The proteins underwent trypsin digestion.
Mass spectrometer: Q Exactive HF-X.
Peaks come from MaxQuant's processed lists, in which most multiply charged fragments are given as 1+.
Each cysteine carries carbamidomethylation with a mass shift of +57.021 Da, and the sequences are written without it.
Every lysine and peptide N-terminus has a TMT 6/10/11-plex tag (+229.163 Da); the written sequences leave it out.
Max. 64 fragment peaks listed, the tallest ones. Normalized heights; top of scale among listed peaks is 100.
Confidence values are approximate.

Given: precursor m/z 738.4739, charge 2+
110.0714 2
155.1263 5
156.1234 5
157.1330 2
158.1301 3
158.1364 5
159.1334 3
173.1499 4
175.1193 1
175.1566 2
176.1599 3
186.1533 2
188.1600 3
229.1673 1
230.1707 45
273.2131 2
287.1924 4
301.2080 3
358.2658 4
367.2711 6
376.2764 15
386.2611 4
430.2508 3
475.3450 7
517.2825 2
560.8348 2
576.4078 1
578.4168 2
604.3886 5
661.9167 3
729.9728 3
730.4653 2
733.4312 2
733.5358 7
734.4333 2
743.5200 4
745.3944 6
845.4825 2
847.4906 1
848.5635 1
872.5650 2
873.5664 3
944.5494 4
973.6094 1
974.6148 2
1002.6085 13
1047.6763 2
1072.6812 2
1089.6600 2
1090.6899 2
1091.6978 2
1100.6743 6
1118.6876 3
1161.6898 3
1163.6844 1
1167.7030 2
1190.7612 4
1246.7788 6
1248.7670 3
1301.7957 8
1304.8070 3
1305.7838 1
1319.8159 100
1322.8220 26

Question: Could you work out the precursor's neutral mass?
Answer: It comes to 1474.933 Da, via (m/z − 1.00728) × 2.

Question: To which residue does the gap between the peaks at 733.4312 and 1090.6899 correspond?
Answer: The separation is 357.2587, consistent with lysine (K) with a TMT 6/10/11-plex tag at residue mass 357.2579.

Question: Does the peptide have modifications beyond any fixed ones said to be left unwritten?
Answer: Nope.

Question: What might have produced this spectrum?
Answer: GVKEEVK, secure

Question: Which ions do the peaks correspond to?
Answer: {"376.2764": "y(1)", "475.3450": "y(2)", "604.3886": "y(3)", "733.4312": "y(4)", "1090.6899": "y(5)", "287.1924": "b(1)", "386.2611": "b(2)", "743.5200": "b(3)", "872.5650": "b(4)", "1100.6743": "b(6)", "1072.6812": "y(5)-H2O", "358.2658": "a(2)", "230.1707": "whole tag", "1091.6978": "y(5) iso1"}

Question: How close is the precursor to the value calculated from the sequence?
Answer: theoretical_mz=738.4737; error=+0.3 ppm.

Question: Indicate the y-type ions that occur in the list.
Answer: y1, y2, y3, y4 and y5.

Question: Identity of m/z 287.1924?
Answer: m/z 287.1924 is identified as b(1), representing the first residue (G), charge 1+.